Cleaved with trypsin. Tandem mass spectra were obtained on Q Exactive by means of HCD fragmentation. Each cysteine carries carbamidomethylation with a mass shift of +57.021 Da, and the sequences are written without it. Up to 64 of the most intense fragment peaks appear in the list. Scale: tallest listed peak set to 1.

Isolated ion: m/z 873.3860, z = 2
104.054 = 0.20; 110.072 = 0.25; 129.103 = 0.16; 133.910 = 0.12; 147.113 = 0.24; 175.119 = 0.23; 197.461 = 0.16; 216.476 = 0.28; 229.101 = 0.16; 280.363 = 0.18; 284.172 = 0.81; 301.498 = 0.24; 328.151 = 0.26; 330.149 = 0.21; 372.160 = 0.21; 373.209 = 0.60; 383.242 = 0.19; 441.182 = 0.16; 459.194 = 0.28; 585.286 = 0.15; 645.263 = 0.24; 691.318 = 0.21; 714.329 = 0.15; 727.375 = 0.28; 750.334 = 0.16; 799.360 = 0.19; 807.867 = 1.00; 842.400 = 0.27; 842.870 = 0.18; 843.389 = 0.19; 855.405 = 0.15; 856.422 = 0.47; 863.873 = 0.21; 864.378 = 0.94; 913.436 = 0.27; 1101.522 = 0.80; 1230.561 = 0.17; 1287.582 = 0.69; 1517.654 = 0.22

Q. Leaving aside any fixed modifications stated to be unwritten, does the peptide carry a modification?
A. No, nothing to report.

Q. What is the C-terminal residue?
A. Lysine (K)

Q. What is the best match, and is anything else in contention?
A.
* MPTEGESTADGSAEVHK - 99%

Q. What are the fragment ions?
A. 147.113 y1, 284.172 y2, 383.242 y3, 727.375 y7, 842.400 y8, 913.436 y9, 1101.522 y11, 1230.561 y12, 1287.582 y13, 1517.654 y15, 807.867 y16(2+), 229.101 b2, 330.149 b3, 459.194 b4, 645.263 b6, 129.103 y1-18, 750.334 y15-18(2+), 799.360 y16-17(2+), 441.182 b4-18, 864.378 p-18(2+), 328.151 internal-PTE, 104.054 imm. M, 110.072 imm. H

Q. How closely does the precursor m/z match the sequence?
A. That is an error of 0.0 ppm, since the calculated m/z is 873.3860.

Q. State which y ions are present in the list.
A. y1, y2, y3, y7, y8, y9, y11, y12, y13, y15 and y16.

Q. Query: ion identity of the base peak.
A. Assignment for m/z 807.867: y16(2+), i.e. the last 16 residues (PTEGESTADGSAEVHK), charge 2+.